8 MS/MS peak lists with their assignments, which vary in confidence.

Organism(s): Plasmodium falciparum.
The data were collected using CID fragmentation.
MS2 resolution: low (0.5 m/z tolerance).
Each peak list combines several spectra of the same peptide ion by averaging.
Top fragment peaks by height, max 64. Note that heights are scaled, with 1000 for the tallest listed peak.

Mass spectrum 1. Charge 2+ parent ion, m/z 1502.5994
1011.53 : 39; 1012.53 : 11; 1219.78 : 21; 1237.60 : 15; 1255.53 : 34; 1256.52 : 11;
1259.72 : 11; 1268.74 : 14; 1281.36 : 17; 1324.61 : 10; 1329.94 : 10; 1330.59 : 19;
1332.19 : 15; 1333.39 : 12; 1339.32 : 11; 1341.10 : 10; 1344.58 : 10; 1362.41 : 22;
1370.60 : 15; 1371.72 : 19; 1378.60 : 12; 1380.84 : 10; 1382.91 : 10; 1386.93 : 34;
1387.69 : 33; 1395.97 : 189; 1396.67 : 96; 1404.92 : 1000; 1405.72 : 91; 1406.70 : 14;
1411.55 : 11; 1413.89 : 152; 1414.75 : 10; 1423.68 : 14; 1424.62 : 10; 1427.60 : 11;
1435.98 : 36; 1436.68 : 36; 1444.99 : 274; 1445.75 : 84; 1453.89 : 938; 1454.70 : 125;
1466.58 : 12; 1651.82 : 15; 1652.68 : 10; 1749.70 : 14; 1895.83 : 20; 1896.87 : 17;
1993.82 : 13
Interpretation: LQEGS(+79.97)VC(+57.02)RS(+79.97)TKDIDEDNYNNEETK
Estimated probability: 50%
Alternatives: LQEGS(+79.97)VC(+57.02)RST(+79.97)KDIDEDNYNNEETK, 25%; LQEGSVC(+57.02)RS(+79.97)T(+79.97)KDIDEDNYNNEETK, 10%
Assigned peaks (top candidate): {"1011.53": "y8", "1012.53": "y8 iso1", "1255.53": "y10", "1256.52": "y10 iso1", "1423.68": "b12-H3PO4", "1424.62": "b12-H3PO4 iso1", "1453.89": "precursor-H3PO4++", "1651.82": "b14-H3PO4", "1652.68": "b14-H3PO4 iso1", "1895.83": "b16-H3PO4", "1896.87": "y16-H3PO4"}

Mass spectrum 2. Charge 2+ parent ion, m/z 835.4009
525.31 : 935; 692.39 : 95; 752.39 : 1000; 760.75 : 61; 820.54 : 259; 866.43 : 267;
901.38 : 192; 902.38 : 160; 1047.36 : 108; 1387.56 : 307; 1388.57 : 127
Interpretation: NPANT(+79.97)NIINLTYNK
Estimated probability: 90%
Calculated monoisotopic mass: 1668.7873 Da
Bonds covered: 4 of 13
Assigned peaks: {"525.31": "y4", "692.39": "b6", "752.39": "y6", "820.54": "b8-H3PO4", "901.38": "b8-NH3", "1047.36": "b10-H3PO4", "1387.56": "y11", "1388.57": "y11 iso1"}

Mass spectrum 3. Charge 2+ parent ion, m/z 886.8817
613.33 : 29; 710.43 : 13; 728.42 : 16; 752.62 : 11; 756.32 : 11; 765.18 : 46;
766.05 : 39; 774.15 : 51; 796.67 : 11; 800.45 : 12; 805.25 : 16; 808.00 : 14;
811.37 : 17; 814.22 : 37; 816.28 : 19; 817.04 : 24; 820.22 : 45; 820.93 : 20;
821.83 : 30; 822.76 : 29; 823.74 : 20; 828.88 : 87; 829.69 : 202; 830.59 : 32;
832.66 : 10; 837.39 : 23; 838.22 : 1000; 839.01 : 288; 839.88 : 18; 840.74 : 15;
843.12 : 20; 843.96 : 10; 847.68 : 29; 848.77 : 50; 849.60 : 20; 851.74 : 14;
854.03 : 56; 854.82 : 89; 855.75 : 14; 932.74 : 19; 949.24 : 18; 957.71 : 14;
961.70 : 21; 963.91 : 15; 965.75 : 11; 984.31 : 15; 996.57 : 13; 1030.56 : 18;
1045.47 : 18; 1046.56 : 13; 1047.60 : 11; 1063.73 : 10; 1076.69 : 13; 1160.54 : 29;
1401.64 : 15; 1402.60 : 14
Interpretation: KQS(+79.97)YTKNDDSMFTK
Estimated probability: 45%
Alternatives: KQSYT(+79.97)KNDDSMFTK, 35%; KQSY(+79.97)TKNDDSMFTK, 10%
Assigned peaks (top candidate): {"613.33": "y5", "765.18": "b13-H3PO4++", "774.15": "y13-H3PO4++", "838.22": "precursor-H3PO4++", "1160.54": "b9"}

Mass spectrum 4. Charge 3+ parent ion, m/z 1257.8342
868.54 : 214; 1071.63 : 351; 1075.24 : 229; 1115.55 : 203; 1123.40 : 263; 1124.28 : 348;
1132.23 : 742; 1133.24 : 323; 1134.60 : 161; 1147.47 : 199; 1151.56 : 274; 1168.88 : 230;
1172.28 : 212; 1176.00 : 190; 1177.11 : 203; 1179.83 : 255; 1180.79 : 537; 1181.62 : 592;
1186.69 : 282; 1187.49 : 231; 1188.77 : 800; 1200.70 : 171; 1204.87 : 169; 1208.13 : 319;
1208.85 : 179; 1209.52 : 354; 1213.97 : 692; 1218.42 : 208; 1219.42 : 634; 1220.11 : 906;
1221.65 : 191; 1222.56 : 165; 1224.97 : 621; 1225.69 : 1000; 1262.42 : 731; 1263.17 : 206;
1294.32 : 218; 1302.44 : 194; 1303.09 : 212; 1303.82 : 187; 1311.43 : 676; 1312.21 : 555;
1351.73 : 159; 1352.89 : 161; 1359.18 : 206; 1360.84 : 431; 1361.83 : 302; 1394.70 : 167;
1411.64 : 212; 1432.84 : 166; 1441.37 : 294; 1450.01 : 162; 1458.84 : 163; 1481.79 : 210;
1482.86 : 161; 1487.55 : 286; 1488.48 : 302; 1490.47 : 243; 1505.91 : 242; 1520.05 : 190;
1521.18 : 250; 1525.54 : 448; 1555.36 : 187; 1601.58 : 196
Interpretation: DSMSNEEC(+57.02)VVFINNS(+79.97)DDEKYEDTNNMHNVNK
Estimated probability: 85%
Calculated monoisotopic mass: 3770.4808 Da
Bonds covered: 10 of 30
Assigned peaks: {"1071.63": "y9", "1124.28": "y18++", "1134.60": "b10-NH3", "1147.47": "b19++", "1151.56": "b10", "1186.69": "y10", "1187.49": "y10 iso1", "1188.77": "y20-H3PO4++", "1209.52": "b30+++", "1311.43": "y21++", "1352.89": "b23-H3PO4++", "1360.84": "y22++", "1394.70": "b12-NH3", "1411.64": "b12", "1441.37": "y24-H3PO4++", "1458.84": "b24++", "1490.47": "y24++", "1505.91": "y25-H3PO4++", "1525.54": "b13"}

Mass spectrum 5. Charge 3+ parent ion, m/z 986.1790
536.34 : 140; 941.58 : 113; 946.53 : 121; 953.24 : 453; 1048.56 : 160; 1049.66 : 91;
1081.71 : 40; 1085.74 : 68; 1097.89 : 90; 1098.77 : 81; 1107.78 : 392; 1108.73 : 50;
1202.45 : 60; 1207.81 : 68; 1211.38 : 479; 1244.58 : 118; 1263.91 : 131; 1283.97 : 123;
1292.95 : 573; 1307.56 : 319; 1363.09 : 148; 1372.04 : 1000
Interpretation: TIESVNVIISTYTDKLMGDIQVYPEK
Estimated probability: 90%
Calculated monoisotopic mass: 2955.5151 Da
Bonds covered: 7 of 25
Assigned peaks: {"536.34": "y4", "941.58": "a9", "1048.56": "y9", "1049.66": "y9 iso1", "1097.89": "b20++", "1107.78": "y19++", "1202.45": "b22-H2O++", "1211.38": "b22++", "1263.91": "y22++", "1283.97": "b23-H2O++", "1292.95": "b23++ or y11", "1307.56": "y23++", "1363.09": "y24-H2O++ or y24-NH3++", "1372.04": "y24++"}

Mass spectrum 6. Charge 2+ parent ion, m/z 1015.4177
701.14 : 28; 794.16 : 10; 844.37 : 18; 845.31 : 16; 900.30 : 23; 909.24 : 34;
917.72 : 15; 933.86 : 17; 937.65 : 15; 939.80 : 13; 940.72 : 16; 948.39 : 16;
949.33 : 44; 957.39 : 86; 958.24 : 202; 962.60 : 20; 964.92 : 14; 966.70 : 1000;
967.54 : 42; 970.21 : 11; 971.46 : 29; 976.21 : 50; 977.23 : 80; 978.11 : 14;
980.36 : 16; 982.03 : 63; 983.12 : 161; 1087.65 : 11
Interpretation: DETADKNAANNGEQVMS(+79.97)R
Estimated probability: 90%
Calculated monoisotopic mass: 2028.8208 Da
Bonds covered: 1 of 17
Assigned peaks: {"958.24": "y17++", "966.70": "precursor-H3PO4++"}

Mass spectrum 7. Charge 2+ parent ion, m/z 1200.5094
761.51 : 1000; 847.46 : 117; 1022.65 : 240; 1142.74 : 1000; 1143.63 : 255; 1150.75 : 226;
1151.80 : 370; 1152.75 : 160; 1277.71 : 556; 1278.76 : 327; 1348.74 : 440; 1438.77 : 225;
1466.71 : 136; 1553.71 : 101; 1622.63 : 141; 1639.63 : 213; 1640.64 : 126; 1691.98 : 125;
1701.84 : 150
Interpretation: NC(+57.02)PDNVFSS(+79.97)NYNFPYVINR
Estimated probability: 45%
Alternatives: NC(+57.02)PDNVFSSNY(+79.97)NFPYVINR, 30%; NC(+57.02)PDNVFS(+79.97)SNYNFPYVINR, 15%
Assigned peaks (top candidate): {"761.51": "y6", "847.46": "b7", "1022.65": "y8", "1151.80": "precursor-H3PO4++", "1466.71": "y11", "1553.71": "y12", "1622.63": "b13-NH3", "1639.63": "b13", "1640.64": "b13 iso1", "1701.84": "y14-H3PO4"}

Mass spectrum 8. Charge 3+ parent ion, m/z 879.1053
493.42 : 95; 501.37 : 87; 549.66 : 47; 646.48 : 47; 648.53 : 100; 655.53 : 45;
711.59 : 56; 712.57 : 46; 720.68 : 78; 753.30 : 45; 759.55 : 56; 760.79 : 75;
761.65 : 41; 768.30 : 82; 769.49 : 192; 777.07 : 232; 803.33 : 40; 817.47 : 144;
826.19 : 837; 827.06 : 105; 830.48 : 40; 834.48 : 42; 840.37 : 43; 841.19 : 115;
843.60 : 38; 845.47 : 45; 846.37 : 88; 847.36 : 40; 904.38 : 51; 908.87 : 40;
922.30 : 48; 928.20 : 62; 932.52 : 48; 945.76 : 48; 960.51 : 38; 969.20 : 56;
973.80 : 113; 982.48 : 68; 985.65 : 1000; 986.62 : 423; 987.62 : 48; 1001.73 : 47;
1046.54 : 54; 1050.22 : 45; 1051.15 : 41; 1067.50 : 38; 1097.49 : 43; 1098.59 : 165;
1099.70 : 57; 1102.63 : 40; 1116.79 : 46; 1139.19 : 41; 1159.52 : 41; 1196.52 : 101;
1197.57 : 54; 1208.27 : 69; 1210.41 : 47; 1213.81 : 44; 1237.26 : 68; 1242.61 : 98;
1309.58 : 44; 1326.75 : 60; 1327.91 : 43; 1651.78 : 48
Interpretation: HSISNS(+79.97)YIDVINNIPELELSLGK
Estimated probability: 35%
Alternatives: HSIS(+79.97)NSYIDVINNIPELELSLGK, 25%; HS(+79.97)ISNSYIDVINNIPELELSLGK, 25%; HSISNSY(+79.97)IDVINNIPELELSLGK, 5%
Assigned peaks (top candidate): {"493.42": "y9++", "759.55": "y7", "769.49": "b13++", "777.07": "b14-H3PO4++", "826.19": "b14++", "846.37": "precursor-H3PO4+++", "982.48": "b8", "985.65": "y9", "986.62": "y9 iso1", "1067.50": "b19-H3PO4++", "1097.49": "b9", "1098.59": "y10 or b10-H3PO4", "1116.79": "b19++", "1196.52": "b10", "1197.57": "b10 iso1", "1309.58": "b11", "1326.75": "y12", "1327.91": "y12 iso1"}